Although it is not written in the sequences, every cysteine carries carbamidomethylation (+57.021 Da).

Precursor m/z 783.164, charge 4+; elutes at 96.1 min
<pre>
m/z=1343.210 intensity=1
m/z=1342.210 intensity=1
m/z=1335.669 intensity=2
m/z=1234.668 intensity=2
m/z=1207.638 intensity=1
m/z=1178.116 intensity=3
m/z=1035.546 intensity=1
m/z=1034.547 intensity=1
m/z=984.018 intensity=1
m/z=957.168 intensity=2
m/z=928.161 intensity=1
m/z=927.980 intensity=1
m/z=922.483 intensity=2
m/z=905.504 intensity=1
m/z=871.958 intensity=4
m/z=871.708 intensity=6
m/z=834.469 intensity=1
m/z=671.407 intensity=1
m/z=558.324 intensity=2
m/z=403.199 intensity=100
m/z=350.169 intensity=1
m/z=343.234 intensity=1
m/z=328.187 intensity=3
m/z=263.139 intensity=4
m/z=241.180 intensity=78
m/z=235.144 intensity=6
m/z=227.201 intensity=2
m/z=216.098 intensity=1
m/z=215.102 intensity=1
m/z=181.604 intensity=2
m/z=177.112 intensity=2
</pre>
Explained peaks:
y3	343.23
y5	558.32
y6	671.41
y7	834.47
y8	905.50
y9	1034.55
y12	1335.67
y17²⁺	984.02
y21²⁺	1178.12
y22²⁺	1234.67
y24²⁺	1342.21
b2	263.14
b3	350.17
a2	235.14
y9 isotope	1035.55
Matches: {"VYSPSQIGAFILMKMKETAEAYLNTPVK": "probable"}
Modifications: none; Formula: C143H229N33O41S2; Bonds covered: 13 of 27; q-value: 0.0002; Taxon: Drosophila melanogaster; Neutral mass: 3128.627 Da

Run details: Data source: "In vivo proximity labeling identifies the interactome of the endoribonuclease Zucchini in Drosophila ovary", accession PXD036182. Organism: Drosophila melanogaster. Digestion was done with trypsin. MS/MS on Orbitrap Eclipse, fragmentation by HCD.